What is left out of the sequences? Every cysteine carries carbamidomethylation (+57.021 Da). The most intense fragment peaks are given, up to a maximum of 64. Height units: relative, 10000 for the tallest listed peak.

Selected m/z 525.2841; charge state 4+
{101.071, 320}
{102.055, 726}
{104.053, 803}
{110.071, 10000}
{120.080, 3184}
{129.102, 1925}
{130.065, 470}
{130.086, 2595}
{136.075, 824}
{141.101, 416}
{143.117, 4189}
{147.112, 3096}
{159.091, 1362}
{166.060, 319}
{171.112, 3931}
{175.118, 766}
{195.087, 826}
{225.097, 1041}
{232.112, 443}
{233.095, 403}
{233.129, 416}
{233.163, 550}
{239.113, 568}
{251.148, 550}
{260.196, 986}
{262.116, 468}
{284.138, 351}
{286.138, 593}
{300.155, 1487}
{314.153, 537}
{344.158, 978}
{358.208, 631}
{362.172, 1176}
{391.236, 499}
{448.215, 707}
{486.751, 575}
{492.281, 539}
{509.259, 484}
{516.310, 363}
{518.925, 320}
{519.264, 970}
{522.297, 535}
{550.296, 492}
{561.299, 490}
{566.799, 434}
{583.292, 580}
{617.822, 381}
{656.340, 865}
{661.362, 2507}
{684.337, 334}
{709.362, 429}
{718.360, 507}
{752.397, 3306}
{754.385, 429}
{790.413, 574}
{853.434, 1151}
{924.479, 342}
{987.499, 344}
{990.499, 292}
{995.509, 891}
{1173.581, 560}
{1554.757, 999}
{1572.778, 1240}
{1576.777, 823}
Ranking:
1. IGIELHGGFLAHTPYTMLK - firm
Chemical formula: C98H152N24O25S | Calculated mass: 2097.1081 Da | Share of listed intensity explained: 70% | Bond coverage: 11 of 18 | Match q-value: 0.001
Assignments: 102.055 is immonium E, 104.053 is immonium M, 110.071 is immonium H, 120.080 is immonium F, 129.102 is y(1)-H2O+, 130.086 is y(1)-NH3+, 136.075 is immonium Y, 143.117 is a(2)+, 147.112 is y(1)+, 171.112 is b(2)+, 195.087 is internal HG, 233.095 is internal TM, 239.113 is internal HT, 251.148 is internal LH, 260.196 is y(2)+, 262.116 is internal GGF, 300.155 is internal GIE, 344.158 is internal TPY-H2O, 362.172 is internal TPY, 391.236 is y(3)+, 486.751 is y(8)-H2O++, 492.281 is y(4)+, 709.362 is y(13)-H2O++, 718.360 is y(13)++, 752.397 is y(6)+, 853.434 is y(7)+, 924.479 is b(9)+, 990.499 is y(8)+, 1554.757 is y(14)-H2O+, 1572.778 is y(14)+

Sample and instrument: The protease used was trypsin. The data come from Q Exactive. Multiply charged fragments may be listed at their singly charged m/z, since the data were charge-deconvoluted.